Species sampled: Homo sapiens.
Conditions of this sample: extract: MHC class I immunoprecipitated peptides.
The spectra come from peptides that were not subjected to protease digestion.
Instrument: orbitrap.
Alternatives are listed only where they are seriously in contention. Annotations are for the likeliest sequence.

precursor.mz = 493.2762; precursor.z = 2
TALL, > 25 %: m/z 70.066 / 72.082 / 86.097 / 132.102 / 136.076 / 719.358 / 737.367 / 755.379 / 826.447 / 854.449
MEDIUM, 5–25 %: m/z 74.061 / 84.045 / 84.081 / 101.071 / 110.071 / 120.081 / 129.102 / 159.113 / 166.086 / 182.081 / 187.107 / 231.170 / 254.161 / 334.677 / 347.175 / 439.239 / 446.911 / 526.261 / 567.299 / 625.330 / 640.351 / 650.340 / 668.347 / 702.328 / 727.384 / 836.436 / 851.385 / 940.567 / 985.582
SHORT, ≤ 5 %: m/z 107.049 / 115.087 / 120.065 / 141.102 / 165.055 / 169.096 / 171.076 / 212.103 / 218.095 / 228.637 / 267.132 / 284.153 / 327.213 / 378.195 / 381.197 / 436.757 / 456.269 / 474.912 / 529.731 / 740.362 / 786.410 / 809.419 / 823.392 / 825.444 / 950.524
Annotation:
132.102,y_1 +I
231.170,y_2 +V
254.161,b_2 +RP
439.239,b_4 +GQ
567.299,b_5 +Q
284.153,b_5(2+)
668.347,b_6 +T
334.677,b_6(2+)
755.379,b_7 +S
378.195,b_7(2+)
854.449,b_8 +V
650.340,b_6-18
737.367,b_7-18
836.436,b_8-18
640.351,a_6
727.384,a_7
826.447,a_8
159.113,int. SV-28
169.096,int. SV-18
187.107,int. SV
70.066,imm P
72.082,imm V
74.061,imm T
84.045,imm Q-17
86.097,imm L/I
101.071,imm Q
Sequence: RPGQQTSVI (near certain)
Modifications: none
Molecular formula: C41H72N14O14
Calculated monoisotopic mass: 984.5352 Da
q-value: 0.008
Protein match: Pescadillo homolog (PES1, O00541)
Measured neutral mass: 984.538 Da